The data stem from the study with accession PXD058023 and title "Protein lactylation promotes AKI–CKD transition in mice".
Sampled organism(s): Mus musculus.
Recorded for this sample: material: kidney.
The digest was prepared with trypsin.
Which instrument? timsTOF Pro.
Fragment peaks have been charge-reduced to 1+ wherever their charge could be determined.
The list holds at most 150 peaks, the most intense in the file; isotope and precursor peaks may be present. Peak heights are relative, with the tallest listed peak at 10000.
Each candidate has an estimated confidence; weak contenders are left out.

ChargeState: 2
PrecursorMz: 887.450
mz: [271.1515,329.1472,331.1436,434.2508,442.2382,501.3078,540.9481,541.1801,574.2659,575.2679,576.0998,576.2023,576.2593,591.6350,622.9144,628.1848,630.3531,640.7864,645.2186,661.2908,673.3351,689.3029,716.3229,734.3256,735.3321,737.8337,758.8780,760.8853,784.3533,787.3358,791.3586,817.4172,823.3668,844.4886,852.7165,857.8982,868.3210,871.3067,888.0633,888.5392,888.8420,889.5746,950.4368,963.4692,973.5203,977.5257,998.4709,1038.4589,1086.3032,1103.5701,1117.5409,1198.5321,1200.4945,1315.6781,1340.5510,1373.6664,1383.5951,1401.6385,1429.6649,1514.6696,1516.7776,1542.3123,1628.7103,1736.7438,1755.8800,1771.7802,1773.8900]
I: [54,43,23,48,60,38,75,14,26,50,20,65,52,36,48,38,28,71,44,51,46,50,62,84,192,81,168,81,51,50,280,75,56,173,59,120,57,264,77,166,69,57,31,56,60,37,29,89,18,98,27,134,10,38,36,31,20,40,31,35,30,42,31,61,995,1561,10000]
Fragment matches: y5 501.3078 | y6 +E 630.3531 | y7 +K[hydroxyisobutyryl] 844.4886 | y8 +E 973.5203 | y13 1516.7776 | y13++ 758.8780 | b4 442.2382 | b12 1429.6649 | b13-NH3++ 735.3321 | precursor 1773.8900
Leading candidate: EKPSTEEEK[hydroxyisobutyryl]EVGGLR 35%; alternatively anything else 65%
Neutral mass: 1772.885 Da